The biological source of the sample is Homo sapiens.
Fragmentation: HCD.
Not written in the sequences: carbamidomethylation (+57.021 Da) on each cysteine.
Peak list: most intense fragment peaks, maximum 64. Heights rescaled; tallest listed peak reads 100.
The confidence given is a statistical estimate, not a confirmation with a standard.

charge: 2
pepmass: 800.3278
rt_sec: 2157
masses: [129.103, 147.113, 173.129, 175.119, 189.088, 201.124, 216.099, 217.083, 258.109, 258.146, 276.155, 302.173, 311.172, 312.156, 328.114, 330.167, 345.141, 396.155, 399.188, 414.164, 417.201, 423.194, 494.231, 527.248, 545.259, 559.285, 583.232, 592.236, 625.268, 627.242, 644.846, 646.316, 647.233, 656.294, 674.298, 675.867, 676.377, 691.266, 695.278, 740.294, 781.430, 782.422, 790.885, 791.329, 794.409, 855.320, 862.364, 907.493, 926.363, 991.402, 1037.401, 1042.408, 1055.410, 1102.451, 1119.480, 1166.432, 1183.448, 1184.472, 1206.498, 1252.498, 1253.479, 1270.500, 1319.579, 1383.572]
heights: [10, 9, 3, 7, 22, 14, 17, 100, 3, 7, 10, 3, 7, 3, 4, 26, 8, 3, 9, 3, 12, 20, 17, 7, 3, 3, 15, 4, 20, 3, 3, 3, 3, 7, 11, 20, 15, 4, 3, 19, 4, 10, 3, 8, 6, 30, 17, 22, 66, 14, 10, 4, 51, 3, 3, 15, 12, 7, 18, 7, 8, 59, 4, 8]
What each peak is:
m/z 147.113: y1
m/z 276.155: y2
m/z 423.194: y3
m/z 494.231: y4
m/z 625.268: y5
m/z 740.294: y6
m/z 855.320: y7
m/z 926.363: y8
m/z 1055.410: y9
m/z 1183.448: y10
m/z 592.236: y10++
m/z 1270.500: y11
m/z 1383.572: y12
m/z 217.083: b2
m/z 330.167: b3
m/z 417.201: b4
m/z 545.259: b5
m/z 674.298: b6
m/z 129.103: y1-H2O
m/z 258.146: y2-H2O
m/z 862.364: y8-CH4SO
m/z 991.402: y9-CH4SO
m/z 1037.401: y9-H2O
m/z 1166.432: y10-NH3
m/z 583.232: y10-H2O++
m/z 1206.498: y11-CH4SO
m/z 1252.498: y11-H2O
m/z 1253.479: y11-NH3
m/z 627.242: y11-NH3++
m/z 1319.579: y12-CH4SO
m/z 312.156: b3-H2O
m/z 399.188: b4-H2O
m/z 527.248: b5-H2O
m/z 656.294: b6-H2O
m/z 189.088: a2
m/z 302.173: a3
m/z 791.329: precursor-H2O++
m/z 173.129: IS-CO internal
m/z 201.124: IS internal
m/z 216.099: SQ internal
m/z 258.109: QE internal
m/z 345.141: SQE internal
Shortlist:
#1 SEISQEADDMAM(ox)EK: 99%
Modified residues: oxidation on M12; Formula: C62H102N16O29S2; Theoretical neutral mass: 1598.6440 Da; Protein: DNA repair protein XRCC4 (XRCC4, Q13426); Residues: 50-63; Organism: Homo sapiens